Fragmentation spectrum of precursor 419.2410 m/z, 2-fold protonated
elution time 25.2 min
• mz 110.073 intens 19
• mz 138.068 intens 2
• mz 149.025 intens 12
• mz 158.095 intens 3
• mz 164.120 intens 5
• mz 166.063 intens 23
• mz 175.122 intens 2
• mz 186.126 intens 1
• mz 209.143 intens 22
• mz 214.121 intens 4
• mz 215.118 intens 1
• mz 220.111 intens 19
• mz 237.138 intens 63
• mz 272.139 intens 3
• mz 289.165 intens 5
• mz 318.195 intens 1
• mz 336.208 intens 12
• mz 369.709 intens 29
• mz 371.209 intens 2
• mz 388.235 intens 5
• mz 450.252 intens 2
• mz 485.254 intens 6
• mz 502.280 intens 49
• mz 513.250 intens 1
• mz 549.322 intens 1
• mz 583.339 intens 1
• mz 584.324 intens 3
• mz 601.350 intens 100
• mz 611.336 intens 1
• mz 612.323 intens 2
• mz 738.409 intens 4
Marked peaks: y6 at 601.350, b2 at 237.138, y5 at 502.280, y7^2+ at 369.709, a2 at 209.143, immonium H at 110.073, b3 at 336.208, y5-NH3 at 485.254, y3 at 289.165, y4 at 388.235, int VN at 214.121, y7 at 738.409, y6-NH3 at 584.324, y3-NH3 at 272.139, y1-NH3 at 158.095, y1 at 175.122, y4-NH3 at 371.209, b4 at 450.252, int VN-CO at 186.126, b5 at 549.322, b3-H2O at 318.195, y2-NH3 at 215.118
Best hit: VHVNVGGR
Probability: 0.99
Chemical formula: C35H60N14O10
Intensity explained: 84%

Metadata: The analysed material came from Homo sapiens. Which fragmentation method? HCD.